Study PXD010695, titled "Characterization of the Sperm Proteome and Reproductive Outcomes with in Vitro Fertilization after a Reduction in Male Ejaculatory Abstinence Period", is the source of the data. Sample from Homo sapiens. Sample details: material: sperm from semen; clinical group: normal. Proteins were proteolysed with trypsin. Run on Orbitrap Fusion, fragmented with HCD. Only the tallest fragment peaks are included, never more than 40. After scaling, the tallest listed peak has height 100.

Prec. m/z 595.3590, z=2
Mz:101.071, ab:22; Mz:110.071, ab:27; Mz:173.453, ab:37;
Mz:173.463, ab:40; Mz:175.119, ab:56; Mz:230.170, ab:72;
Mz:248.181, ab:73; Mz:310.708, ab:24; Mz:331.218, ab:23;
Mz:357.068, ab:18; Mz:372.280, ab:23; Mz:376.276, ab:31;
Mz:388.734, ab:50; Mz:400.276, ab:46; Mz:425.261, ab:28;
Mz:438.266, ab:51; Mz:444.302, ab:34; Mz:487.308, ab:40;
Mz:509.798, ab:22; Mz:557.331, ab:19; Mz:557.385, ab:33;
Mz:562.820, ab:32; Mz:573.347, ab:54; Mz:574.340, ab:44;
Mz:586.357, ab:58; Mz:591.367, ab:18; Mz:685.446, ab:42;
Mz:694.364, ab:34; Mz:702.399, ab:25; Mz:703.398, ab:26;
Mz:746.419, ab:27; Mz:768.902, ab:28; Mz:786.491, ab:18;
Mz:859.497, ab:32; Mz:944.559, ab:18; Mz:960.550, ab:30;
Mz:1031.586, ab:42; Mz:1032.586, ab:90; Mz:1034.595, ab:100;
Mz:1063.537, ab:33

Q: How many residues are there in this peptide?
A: Length: 9 residues.

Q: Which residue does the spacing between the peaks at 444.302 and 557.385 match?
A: The gap is 113.083, which matches leucine or isoleucine (L/I), residue mass 113.084.

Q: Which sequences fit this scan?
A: [TMT6plex]-TLLQTTGAR - near certain

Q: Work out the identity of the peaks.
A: {"101.071": "Imm-Q", "175.119": "y1", "230.170": "intact tag", "331.218": "b1", "444.302": "b2", "557.385": "b3", "586.357": "p-H2O++", "685.446": "b4", "746.419": "y7", "786.491": "b5", "859.497": "y8", "944.559": "b7"}

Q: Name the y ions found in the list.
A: y1, y7 and y8.